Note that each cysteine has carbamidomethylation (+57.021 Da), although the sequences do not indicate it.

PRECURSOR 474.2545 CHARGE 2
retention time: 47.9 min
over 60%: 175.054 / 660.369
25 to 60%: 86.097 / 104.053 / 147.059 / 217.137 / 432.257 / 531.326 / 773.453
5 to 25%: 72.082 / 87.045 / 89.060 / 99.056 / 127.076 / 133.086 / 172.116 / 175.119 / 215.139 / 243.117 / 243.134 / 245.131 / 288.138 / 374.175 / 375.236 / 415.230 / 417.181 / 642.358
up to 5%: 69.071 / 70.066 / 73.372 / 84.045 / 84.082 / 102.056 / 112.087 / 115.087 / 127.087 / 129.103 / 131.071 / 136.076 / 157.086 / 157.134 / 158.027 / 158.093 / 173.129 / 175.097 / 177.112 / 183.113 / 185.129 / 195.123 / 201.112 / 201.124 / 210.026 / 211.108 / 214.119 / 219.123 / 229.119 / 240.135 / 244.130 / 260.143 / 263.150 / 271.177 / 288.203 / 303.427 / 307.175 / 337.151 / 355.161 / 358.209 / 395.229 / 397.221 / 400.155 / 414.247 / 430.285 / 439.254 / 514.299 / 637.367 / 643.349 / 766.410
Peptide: [Carbamyl]-MIEVGSLR, 90%
PTMs: carbamylation on the N-terminus
Elemental formula: C39H70N12O13S
Calculated mass: 946.4906 Da
Matched intensity: 76%
Bonds covered: 7 of 7
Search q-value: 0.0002
Order taken from the database: none
Ions assigned:
mz,ion
72.082,Imm-V
84.045,Imm-E-18
86.097,Imm-L/I
102.056,Imm-E
104.053,Imm-M
112.087,Imm-R-17
147.059,a1
158.093,y1-17
173.129,SL-28 internal
175.054,b1
175.119,y1
183.113,SL-18 internal
201.124,SL internal
211.108,EV-18 internal
215.139,IE-28 internal
229.119,EV internal
243.134,IE internal
244.130,VGS internal
260.143,a2
271.177,y2-17
288.138,b2
288.203,y2
358.209,y3-17
375.236,y3
414.247,y4-18
415.230,y4-17
417.181,b3
432.257,y4
514.299,y5-17
531.326,y5
642.358,y6-18
660.369,y6
773.453,y7

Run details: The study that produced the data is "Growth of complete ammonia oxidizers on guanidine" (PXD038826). Origin (species): Candidatus Nitrospira inopinata. Digest: trypsin. The peptide ions were fragmented by HCD; the mass spectrometer was Q Exactive HF.